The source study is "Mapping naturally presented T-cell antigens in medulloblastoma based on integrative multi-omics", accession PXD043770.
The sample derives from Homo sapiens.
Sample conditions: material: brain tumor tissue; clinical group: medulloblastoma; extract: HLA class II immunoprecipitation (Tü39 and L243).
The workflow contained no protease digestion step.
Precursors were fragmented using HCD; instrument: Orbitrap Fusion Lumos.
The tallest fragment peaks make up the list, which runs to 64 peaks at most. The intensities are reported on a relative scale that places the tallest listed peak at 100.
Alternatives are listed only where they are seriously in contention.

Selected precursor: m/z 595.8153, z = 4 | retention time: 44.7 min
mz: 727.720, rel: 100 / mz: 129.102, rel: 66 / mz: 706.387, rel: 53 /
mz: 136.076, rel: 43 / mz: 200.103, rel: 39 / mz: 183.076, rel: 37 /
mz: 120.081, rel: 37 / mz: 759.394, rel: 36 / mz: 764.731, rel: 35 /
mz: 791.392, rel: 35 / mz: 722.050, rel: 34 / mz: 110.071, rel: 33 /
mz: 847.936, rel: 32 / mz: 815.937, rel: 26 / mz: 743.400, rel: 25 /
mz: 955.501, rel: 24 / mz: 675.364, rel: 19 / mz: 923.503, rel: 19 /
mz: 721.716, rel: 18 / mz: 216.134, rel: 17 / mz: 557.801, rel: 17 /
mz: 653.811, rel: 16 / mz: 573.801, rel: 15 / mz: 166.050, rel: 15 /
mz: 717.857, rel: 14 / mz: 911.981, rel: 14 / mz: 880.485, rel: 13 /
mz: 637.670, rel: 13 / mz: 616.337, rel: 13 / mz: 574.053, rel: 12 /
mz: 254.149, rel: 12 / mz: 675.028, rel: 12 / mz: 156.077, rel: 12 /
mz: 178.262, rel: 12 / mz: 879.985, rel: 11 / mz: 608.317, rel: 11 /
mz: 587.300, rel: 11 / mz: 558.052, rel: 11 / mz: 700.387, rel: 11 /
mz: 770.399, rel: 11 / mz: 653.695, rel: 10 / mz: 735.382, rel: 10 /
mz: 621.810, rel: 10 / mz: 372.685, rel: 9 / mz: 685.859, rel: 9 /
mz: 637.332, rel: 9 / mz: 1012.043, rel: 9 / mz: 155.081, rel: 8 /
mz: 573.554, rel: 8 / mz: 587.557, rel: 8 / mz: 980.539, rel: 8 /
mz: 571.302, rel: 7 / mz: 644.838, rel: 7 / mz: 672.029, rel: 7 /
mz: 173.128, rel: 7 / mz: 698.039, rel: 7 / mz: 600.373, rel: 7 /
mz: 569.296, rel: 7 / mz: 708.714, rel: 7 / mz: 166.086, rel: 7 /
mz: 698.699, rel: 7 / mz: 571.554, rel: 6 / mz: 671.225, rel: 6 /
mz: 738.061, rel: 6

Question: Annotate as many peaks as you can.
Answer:
- 120.081: imm(F)
- 183.076: b2-NH3+
- 200.103: b2+
- 608.317: y17+++
- 621.810: y13-CH4SO++
- 637.332: y18+++
- 637.670: y18+++ M+1
- 653.811: y13++
- 675.028: y19+++
- 675.364: y19+++ M+1
- 685.859: y14-CH4SO++
- 708.714: y20+++
- 717.857: y14++
- 727.720: y21+++
- 759.394: y15-CH4SO++
- 770.399: y22+++
- 791.392: y15++
- 815.937: y16-CH4SO++
- 847.936: y16++
- 879.985: y17-CH4SO++
- 880.485: y17-CH4SO++ M+1
- 911.981: y17++
- 923.503: y18-CH4SO++
- 955.501: y18++
- 980.539: b19++
- 1012.043: y19++

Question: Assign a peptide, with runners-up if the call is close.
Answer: AQGTLSKIFKLGGRDSRSGSPM[Oxidation]A (almost certain)

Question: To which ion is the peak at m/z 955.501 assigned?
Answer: The signal at m/z 955.501 corresponds to y18++, namely the last 18 residues (SKIFKLGGRDSRSGSPMA), charge 2+.

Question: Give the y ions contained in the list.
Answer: y13, y14, y15, y16, y17, y18, y19, y20, y21 and y22.